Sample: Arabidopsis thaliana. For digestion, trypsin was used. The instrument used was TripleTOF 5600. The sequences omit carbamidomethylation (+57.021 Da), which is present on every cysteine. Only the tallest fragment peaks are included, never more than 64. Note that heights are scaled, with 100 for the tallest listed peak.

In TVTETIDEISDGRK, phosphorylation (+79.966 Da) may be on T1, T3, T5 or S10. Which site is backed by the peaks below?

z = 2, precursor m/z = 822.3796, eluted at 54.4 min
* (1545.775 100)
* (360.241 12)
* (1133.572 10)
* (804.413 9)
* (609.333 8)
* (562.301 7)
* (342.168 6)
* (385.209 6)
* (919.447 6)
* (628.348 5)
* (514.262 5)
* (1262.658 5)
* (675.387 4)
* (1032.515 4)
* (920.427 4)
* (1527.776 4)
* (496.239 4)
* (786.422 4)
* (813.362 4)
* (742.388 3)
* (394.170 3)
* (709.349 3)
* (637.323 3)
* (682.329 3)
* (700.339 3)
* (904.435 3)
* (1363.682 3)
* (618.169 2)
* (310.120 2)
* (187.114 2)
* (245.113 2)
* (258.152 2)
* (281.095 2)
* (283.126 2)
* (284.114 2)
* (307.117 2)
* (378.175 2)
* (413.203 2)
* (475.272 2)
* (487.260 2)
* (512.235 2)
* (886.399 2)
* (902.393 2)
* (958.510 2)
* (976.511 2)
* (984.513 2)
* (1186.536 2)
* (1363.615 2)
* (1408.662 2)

Looking at b2+ at 281.095, y12++ at 682.329 and y12+ at 1363.682, the match is with T1, not with T3. y12++ at 682.329, y10+ at 1133.572 and y12+ at 1363.682 can be explained by T1 but not by T5. Checked against y5+ at 562.301, y7+ at 804.413 and y10+ at 1133.572: T1 fits, no fit for S10. The site is T1, and the peptide is written T[Phospho]VTETIDEISDGRK.

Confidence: 0.99
Peak identities:
- 360.241: y3+
- 1133.572: y10+
- 804.413: y7+
- 562.301: y5+
- 919.447: y8+
- 675.387: y6+
- 1032.515: y9+
- 786.422: y7-H2O+
- 813.362: precursor-H2O++
- 682.329: y12++
- 700.339: b13-H3PO4++
- 1363.682: y12+
- 281.095: b2+
- 413.203: b4-H3PO4+
- 1186.536: b11-H3PO4+